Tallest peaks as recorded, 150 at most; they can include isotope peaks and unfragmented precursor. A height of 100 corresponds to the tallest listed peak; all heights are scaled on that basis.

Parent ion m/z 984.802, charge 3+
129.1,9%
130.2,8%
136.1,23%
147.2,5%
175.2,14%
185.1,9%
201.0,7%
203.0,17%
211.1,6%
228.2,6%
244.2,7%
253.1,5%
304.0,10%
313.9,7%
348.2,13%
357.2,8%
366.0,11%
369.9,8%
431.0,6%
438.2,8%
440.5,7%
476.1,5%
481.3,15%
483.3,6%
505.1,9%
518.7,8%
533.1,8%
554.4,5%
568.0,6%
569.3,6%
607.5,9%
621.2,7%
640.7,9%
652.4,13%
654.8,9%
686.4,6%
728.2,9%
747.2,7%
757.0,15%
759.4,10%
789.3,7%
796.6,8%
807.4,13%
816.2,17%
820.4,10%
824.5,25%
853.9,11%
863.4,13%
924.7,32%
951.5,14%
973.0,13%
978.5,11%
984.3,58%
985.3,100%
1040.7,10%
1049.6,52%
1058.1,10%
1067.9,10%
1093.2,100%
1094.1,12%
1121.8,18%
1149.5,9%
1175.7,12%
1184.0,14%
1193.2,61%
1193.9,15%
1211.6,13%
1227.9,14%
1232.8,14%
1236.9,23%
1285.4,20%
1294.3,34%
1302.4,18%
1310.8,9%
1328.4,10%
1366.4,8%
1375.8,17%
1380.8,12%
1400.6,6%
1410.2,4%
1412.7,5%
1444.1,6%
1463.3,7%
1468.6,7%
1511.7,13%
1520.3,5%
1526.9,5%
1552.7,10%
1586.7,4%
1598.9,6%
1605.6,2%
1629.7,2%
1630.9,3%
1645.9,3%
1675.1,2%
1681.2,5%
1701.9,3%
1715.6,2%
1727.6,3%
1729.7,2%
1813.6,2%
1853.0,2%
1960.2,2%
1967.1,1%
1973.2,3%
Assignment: TTYDSSLSSYTVPLEKDNTDEFRQR (confident, 99%)
Modifications: none; Molecular formula: C126H194N34O48; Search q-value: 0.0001; Protein: Ataxin-2-like protein isoform X1 (atxn2l.L, A0A8J1LST8)
Peak annotations:
136.1: imm. Y
175.2: y1
185.1: b2-18
203.0: b2
304.0: y4^2
348.2: b3-18
366.0: b3
481.3: b4
654.8: y10^2
824.5: y13^2
863.4: y22^3
924.7: y15^2
951.5: y7
1040.7: y17-18^2
1049.6: y17^2
1093.2: y18^2
1149.5: y19^2
1193.2: y20^2
1236.9: y21^2
1294.3: y22^2
1375.8: y23^2
1380.8: b24-18^2

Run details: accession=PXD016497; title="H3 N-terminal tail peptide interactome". Organism of origin: Xenopus laevis. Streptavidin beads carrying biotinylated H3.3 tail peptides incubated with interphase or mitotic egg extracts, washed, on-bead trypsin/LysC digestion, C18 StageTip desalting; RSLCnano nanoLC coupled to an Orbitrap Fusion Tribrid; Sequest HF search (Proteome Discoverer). Recorded for this sample: material: egg extract; extract: biotinylated H3.3 N-terminal tail peptide pull-down, streptavidin beads. Digestion enzyme: trypsin. The technique used to fragment the peptides was HCD. Fragment tolerance: 0.5 m/z.